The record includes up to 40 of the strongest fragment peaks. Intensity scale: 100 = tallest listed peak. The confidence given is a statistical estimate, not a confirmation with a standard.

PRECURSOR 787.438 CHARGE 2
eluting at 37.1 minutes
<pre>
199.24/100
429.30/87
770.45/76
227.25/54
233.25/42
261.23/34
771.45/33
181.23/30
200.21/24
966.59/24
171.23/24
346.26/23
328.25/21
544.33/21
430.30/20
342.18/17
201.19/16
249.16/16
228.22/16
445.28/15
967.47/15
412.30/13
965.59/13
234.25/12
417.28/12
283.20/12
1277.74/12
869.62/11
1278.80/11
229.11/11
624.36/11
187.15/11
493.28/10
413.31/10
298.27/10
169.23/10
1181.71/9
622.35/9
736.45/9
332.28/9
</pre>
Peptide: IIAPTITELEATSSK
Estimated confidence: high
Other candidates: none found
Formula: C69H120N16O25; Backbone bonds with an ion: 5 of 14; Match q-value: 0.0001; Protein's organism: Apis mellifera; Neutral mass: 1572.861 Da; Residues the ladder does not order: P4-I6, T7-L9, A11-K15
Marked peaks: a2 (199.24) | b2 (227.25) | b3 (298.27) | y5 (493.28) | y6 (622.35) | y9 (965.59)

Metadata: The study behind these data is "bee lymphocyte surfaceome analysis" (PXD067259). Organism of origin: Apis mellifera. Recorded for this sample: material: hemocytes; extract: cell-surface tryptic shaving peptides. enzyme=trypsin. MS/MS on Orbitrap Exploris 240, fragmentation by HCD. Fragment m/z values are accurate only to about 0.5.